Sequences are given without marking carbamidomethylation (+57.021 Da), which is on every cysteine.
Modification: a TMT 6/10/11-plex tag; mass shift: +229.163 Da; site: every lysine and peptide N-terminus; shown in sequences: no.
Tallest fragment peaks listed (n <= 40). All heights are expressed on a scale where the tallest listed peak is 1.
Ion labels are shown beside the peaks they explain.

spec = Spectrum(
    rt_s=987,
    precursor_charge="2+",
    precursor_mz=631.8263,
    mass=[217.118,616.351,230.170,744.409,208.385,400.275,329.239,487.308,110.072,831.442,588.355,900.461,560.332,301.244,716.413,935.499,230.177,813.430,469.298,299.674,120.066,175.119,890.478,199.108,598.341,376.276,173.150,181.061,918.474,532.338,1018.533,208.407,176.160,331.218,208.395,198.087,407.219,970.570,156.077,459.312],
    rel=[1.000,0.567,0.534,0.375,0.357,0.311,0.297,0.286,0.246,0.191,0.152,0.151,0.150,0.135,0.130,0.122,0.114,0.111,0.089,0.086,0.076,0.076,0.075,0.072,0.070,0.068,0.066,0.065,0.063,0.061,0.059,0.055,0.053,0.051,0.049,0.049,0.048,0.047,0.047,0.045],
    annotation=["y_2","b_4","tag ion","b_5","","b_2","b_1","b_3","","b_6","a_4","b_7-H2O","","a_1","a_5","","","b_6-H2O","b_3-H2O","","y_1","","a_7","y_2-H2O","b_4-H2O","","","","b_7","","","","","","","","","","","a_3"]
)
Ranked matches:
#1 VASEQSSQPT (99%)
Modifications: only the fixed ones
Theoretical neutral mass: 1261.6353 Da
Precursor error: +2.2 ppm
Share of listed intensity explained: 72%
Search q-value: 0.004
Observed mass: 1261.638 Da
Order not fixed by the main ion series: none

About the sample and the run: The sample was obtained from Homo sapiens. Human cells were infected with SARS-CoV-2 and their proteome and translatome were profiled at 2, 6, 10 and 24 hours after infection. Samples were multiplexed with TMT labelling, with a bridge channel of control sample, and the pooled multiplex was fractionated by high-pH reversed-phase chromatography. Conditions of this sample: run type: fraction series; material: cells; fraction: 7. Digestion enzyme: trypsin. These are HCD spectra acquired on Q Exactive HF.